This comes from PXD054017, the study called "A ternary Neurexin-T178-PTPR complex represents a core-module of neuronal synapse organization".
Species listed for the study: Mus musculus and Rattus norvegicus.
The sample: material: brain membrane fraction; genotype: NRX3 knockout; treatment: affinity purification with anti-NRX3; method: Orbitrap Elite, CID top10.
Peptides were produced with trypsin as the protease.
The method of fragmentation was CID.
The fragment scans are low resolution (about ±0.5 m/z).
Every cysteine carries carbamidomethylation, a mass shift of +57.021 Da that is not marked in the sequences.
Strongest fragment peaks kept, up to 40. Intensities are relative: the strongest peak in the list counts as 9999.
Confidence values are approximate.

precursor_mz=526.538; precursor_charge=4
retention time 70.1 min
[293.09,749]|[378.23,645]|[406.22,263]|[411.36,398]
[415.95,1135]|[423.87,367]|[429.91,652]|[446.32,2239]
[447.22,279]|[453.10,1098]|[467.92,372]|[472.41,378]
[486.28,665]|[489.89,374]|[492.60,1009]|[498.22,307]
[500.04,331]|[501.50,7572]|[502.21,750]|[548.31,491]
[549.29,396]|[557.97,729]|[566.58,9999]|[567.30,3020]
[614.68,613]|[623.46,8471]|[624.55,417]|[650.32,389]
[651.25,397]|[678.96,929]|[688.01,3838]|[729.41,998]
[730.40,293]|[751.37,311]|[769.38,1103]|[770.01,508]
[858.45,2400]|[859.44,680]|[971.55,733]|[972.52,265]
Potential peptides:
* KQD[Dehydrated]VIYELIQTELHHVR [0.80]
* KQDVIYE[Dehydrated]LIQTELHHVR [0.05]
The peaks do not settle the modification site.
Measured neutral mass: 2102.123 Da
Peaks accounted for, assuming the first: 411.36 y3 | 415.95 y10+++ | 429.91 b7++ | 446.32 y7++ | 453.10 y11-H2O+++ or b4 | 486.28 b8++ | 501.50 y8-H2O++ | 566.58 y9++ | 623.46 y10++ | 678.96 y11-H2O++ | 688.01 y11++ | 729.41 b6 | 730.40 b6 M+1 | 769.38 y12++ or b13-H2O++ | 858.45 b7 | 859.44 b7 M+1 | 971.55 b8 | 972.52 b8 M+1